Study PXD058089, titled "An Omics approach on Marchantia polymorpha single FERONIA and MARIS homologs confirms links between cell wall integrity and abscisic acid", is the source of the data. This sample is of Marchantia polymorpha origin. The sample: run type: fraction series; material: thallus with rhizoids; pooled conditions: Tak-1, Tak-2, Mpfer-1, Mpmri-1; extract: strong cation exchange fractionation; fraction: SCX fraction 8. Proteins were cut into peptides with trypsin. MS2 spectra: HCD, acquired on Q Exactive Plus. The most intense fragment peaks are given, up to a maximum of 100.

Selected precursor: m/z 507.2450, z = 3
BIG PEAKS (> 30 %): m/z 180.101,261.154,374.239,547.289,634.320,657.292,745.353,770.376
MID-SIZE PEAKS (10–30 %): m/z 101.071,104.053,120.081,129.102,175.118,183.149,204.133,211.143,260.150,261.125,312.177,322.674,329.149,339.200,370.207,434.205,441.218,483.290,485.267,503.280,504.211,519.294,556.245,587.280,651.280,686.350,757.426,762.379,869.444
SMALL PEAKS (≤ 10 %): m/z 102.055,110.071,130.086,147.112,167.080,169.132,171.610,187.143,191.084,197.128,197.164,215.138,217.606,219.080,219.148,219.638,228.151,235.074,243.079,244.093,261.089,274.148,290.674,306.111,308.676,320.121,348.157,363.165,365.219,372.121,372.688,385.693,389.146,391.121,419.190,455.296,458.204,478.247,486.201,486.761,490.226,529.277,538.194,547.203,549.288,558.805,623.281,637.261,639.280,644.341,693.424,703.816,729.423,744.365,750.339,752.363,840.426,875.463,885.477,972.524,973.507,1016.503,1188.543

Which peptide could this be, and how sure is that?
IM(+15.99)AGDFVLTDEHR [near certain]

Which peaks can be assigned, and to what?
657.292 y(5)
770.376 y(6)
312.177 y(2)
556.245 y(4)
120.081 Imm-F
441.218 y(3)
175.118 y(1)
651.280 b(6)
261.125 b(2)
329.149 y(5)++
104.053 Imm-M
869.444 y(7)
587.280 b(6)-CH4SO
686.350 b(7)-CH4SO
504.211 b(5)
750.339 b(7)
752.363 y(6)-H2O
385.693 y(6)++
197.128 b(2)-CH4SO
623.281 a(6)
244.093 AGD internal
419.190 GDFV internal
486.201 b(5)-H2O
1016.503 y(8)
102.055 Imm-E
703.816 y(12)++
639.280 y(5)-H2O
110.071 Imm-H
320.121 GDF internal
Likely interfering peptide: KASM(+15.99)IPLQMELGGK, charge 3, m/z 506.94; its peaks: y(1) 147.112, y(2) 204.133, y(3) 261.154, y(4) 374.239, b(4) 434.205, y(5) 503.280, b(5) 547.289, y(6) 634.320, b(6) 644.341, b(7) 757.426, y(7) 762.379, y(8) 875.463, b(8) 885.477